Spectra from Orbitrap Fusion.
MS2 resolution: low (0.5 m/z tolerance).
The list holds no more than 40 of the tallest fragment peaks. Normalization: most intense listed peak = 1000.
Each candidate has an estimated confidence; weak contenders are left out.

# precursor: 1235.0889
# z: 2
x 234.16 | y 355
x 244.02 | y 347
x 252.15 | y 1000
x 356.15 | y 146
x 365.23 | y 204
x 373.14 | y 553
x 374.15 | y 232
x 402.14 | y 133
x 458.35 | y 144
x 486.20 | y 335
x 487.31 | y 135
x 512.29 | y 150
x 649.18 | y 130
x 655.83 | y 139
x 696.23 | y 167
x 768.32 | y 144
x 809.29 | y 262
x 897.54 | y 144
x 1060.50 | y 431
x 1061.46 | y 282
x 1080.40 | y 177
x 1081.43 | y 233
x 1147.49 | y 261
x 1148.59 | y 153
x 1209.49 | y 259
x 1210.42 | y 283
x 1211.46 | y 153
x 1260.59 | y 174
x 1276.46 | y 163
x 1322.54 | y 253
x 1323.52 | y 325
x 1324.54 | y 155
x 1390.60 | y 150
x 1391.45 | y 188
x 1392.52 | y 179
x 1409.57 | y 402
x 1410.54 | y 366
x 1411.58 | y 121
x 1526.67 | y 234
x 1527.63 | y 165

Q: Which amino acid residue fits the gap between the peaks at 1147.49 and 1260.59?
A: They sit 113.10 apart, and that matches leucine or isoleucine (L/I) (residue mass 113.08).

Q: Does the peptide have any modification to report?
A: Yes, the peptide has carbamidomethylation on C15 and a heavy SILAC label on K20.

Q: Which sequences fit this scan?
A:
1. DQELYFFHELSPGSC[Carbamidomethyl]FFLPK[Label:13C(6)15N(2)]: 0.99

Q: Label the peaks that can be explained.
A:
252.15: y2
365.23: y3
512.29: y4
1060.50: y9
1147.49: y10
1260.59: y11
1526.67: y13
244.02: b2
373.14: b3
486.20: b4
649.18: b5
1080.40: b8
1209.49: b9
1322.54: b10
1409.57: b11
234.16: y2-H2O
356.15: b3-NH3
768.32: a6
487.31: b4 M+1
1061.46: y9 M+1
1148.59: y10 M+1
1410.54: b11 M+1
1527.63: y13 M+1

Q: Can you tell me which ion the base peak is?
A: The ion y2 gives the peak at m/z 252.15; it corresponds to the last 2 residues (PK), charge 1+.

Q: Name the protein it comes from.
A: Threonine--tRNA ligase 1, cytoplasmic (TARS1, P26639), residues 329 to 348.